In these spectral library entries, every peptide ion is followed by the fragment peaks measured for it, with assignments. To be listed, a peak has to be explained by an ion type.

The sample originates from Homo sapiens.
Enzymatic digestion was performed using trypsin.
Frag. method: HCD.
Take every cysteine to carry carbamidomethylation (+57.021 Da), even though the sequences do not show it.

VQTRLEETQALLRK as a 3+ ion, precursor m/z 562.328
mass=600.419, height=1000 = y5
mass=729.419, height=860 = y12 2+
mass=793.453, height=653 = y13 2+
mass=529.380, height=554 = y4
mass=856.450, height=458 = b7
mass=784.943, height=356 = y13-NH3 2+
mass=728.483, height=337 = y6
mass=720.913, height=308 = y12-NH3 2+
mass=228.134, height=296 = b2
mass=416.298, height=280 = y3
mass=957.500, height=243 = b8
mass=101.071, height=225 = imm(Q)
mass=727.407, height=197 = b6
mass=556.657, height=179 = precursor-NH3 3+
mass=720.416, height=163 = y12-H2O 2+
mass=415.267, height=155 = y7 2+
mass=211.107, height=150 = b2-NH3
mass=939.487, height=150 = b8-H2O
mass=470.248, height=149 = b8-H2O 2+
mass=556.325, height=146 = precursor-H2O 3+
mass=129.102, height=140 = y1-H2O
mass=356.230, height=140 = y6-NH3 2+
mass=479.256, height=131 = b8 2+
mass=711.455, height=125 = y6-NH3
mass=829.530, height=122 = y7
mass=784.446, height=106 = y13-H2O 2+
mass=428.728, height=103 = b7 2+
mass=147.113, height=97 = y1
mass=230.114, height=84 = QT internal
mass=300.713, height=80 = y5 2+
mass=303.214, height=80 = y2
mass=529.303, height=80 = y13 3+
mass=102.055, height=76 = imm(E)
mass=543.283, height=76 = b9 2+
mass=130.086, height=73 = y1-NH3
mass=534.279, height=68 = b9-H2O 2+
mass=1085.563, height=62 = b9
mass=1156.592, height=61 = b10
mass=265.195, height=58 = y4 2+
mass=578.805, height=57 = b10 2+
Confidence: 0.99

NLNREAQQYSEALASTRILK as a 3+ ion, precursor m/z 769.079
mass=788.497, height=1000 = y7
mass=901.583, height=577 = y8
mass=717.461, height=516 = y6
mass=136.076, height=514 = imm(Y)
mass=954.471, height=498 = b8
mass=972.618, height=462 = y9
mass=826.413, height=409 = b7
mass=1188.696, height=399 = y11
mass=477.741, height=364 = b8 2+
mass=559.272, height=310 = b9 2+
mass=658.304, height=257 = b11-H2O 2+
mass=200.139, height=237 = a2
mass=1080.062, height=237 = b19 2+
mass=702.828, height=225 = b12 2+
mass=763.407, height=216 = precursor-NH3 3+
mass=1101.664, height=216 = y10
mass=698.358, height=209 = b6
mass=147.113, height=207 = y1
mass=1117.535, height=203 = b9
mass=593.784, height=178 = b10-H2O 2+
mass=1404.651, height=166 = b12
mass=129.102, height=165 = y1-H2O
mass=602.789, height=154 = b10 2+
mass=1351.757, height=152 = y12
mass=486.813, height=143 = y9 2+
mass=469.227, height=136 = b8-NH3 2+
mass=228.134, height=134 = b2
mass=288.118, height=133 = SEA internal
mass=101.071, height=132 = imm(Q)
mass=130.086, height=132 = y1-NH3
mass=413.711, height=126 = b7 2+
mass=966.977, height=122 = b17 2+
mass=451.295, height=121 = y8 2+
mass=667.305, height=118 = b11 2+
mass=1023.518, height=116 = b18 2+
mass=394.753, height=101 = y7 2+
mass=1039.550, height=99 = y18 2+
mass=763.078, height=98 = precursor-H2O 3+
mass=1333.608, height=92 = b11
mass=630.427, height=92 = y5
mass=217.082, height=90 = SE internal
mass=260.196, height=89 = y2
mass=694.317, height=83 = b12-NH3 2+
mass=627.323, height=76 = b5
mass=1204.569, height=70 = b10
mass=550.760, height=70 = b9-NH3 2+
mass=693.822, height=60 = b12-H2O 2+
mass=551.335, height=59 = y10 2+
mass=102.055, height=56 = imm(E)
mass=676.385, height=53 = y12 2+
Confidence: 0.99